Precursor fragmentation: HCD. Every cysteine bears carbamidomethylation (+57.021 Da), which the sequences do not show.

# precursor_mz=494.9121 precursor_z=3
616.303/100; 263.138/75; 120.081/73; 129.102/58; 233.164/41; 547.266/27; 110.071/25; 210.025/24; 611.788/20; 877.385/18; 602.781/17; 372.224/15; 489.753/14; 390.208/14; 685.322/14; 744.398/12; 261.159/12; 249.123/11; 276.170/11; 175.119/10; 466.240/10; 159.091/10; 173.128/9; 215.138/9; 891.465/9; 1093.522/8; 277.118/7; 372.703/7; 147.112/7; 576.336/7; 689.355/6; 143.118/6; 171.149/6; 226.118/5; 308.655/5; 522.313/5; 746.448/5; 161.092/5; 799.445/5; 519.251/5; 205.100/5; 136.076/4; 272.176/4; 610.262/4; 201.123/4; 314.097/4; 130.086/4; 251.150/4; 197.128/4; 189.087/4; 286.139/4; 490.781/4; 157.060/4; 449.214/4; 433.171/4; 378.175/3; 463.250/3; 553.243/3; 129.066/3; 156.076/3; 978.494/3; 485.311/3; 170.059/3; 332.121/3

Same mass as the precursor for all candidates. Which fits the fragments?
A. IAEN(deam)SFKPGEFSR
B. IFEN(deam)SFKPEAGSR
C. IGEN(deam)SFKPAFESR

Choice B, IFEN(deam)SFKPEAGSR. Series b and y, matched ions: 2 for A, 14 for B and 2 for C.

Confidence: confident, 99%
Fragment ions:
mz,ion
175.119,y(1)
519.251,y(5)
616.303,y(6)
308.655,y(6) 2+
744.398,y(7)
372.703,y(7) 2+
891.465,y(8)
978.494,y(9)
489.753,y(9) 2+
611.788,y(11) 2+
685.322,y(12) 2+
261.159,b(2)
1093.522,b(9)
547.266,b(9) 2+
602.781,b(11)-NH3 2+
233.164,a(2)
129.066,int(AG)
249.123,int(FE-CO)
276.170,int(FK)
277.118,int(FE)
120.081,imm(F)